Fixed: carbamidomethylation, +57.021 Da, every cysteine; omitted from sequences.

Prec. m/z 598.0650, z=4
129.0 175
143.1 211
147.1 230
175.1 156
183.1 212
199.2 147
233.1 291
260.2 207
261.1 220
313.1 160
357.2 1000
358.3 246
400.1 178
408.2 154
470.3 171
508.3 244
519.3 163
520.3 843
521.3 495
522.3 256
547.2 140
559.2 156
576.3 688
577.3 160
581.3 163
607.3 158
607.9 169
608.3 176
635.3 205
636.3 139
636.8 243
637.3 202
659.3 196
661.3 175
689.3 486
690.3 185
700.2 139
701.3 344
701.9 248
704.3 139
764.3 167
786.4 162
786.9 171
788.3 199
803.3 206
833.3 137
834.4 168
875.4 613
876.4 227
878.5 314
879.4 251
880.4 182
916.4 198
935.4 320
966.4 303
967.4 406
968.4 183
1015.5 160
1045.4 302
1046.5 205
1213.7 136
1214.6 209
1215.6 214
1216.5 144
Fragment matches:
y1 +K	147.1
y3 +PL	357.2
y4 +I	470.3
y8	878.5
y9 +H	1015.5
y9 2+	508.3
y11 +SI	1215.6
y11 2+	608.3
y12 2+ +G	636.8
y13 2+ +E	701.3
y15 2+ +GL	786.9
b4	519.3
b5 +G	576.3
b6 +I	689.3
b8 +EG	875.4
a6	661.3
b5-NH3 or b10 2+	559.2
y3 iso1	358.3
b5 iso1	577.3
b6 iso1	690.3
b8 iso1	876.4
y11 iso1	1216.5
Putative IDs:
#1 KMCVGIEGLEGSIHGHDVIPLK (prob. 99%)
Mods: only the fixed ones
Molecular formula: C104H173N29O31S2
Theoretical neutral mass: 2388.2294 Da
Explained intensity: 41%
Bonds covered: 13 of 21
From protein: Transketolase-like (Tery_0721, Q118C1)
Taxon: Trichodesmium erythraeum
Observed mass: 2388.231 Da
Residues whose order the peaks leave open: K1-V4, S12-I13, G15-V18, P20-L21

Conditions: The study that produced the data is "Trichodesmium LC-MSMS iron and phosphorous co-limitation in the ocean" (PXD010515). Derived from Trichodesmium erythraeum IMS101. The sample: strain: IMS101. Proteins were subjected to digestion with trypsin. Note that the instrument was Orbitrap Fusion. Expect fragment mass errors of up to 0.5 m/z.